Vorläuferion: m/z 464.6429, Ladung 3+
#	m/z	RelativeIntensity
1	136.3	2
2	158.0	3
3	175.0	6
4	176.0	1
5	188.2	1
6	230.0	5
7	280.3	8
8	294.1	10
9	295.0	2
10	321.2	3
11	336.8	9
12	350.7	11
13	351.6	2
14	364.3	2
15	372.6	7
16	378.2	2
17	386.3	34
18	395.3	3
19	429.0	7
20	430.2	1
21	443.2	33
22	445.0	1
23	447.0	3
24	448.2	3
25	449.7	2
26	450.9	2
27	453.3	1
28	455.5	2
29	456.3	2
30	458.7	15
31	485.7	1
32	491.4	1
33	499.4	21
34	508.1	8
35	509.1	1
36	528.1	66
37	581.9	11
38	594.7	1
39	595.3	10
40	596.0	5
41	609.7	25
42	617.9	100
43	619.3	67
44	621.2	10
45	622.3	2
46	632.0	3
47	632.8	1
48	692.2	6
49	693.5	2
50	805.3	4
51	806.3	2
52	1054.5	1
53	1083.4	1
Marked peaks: {"175.0": "y1 +R", "508.1": "y4 +LGY", "621.2": "y5 +I", "692.2": "y6 +A", "805.3": "y7 +I", "294.1": "b1^2 +[TMT6plex]-K[TMT6plex]", "350.7": "b2^2 +I", "386.3": "b3^2 +A", "443.2": "b4^2 +I", "499.4": "b5^2 +L", "528.1": "b6^2 +G", "609.7": "b7^2 +Y", "158.0": "y1-17", "458.7": "prec-18^3", "509.1": "y4 iso1", "622.3": "y5 iso1", "806.3": "y7 iso1"}
Candidates, best first:
* [TMT6plex]-K[TMT6plex]IAILGYR, 99%
Elemental formula: C60[13C]8H116N14[15N]2O14 | Precursor error: +0.2 ppm | Matched intensity: 49% | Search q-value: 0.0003 | Source protein: GTP-binding protein Rheb (RHEB, Q15382) | Residues: 8-15 | Protein's organism: Homo sapiens | Observed mass: 1390.907 Da

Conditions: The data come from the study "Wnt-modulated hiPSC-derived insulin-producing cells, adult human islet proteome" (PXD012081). Sample species: Homo sapiens. The digest was prepared with trypsin. The peptide ions were fragmented by CID; the mass spectrometer was Orbitrap Fusion. Fragment tolerance: 0.5 m/z.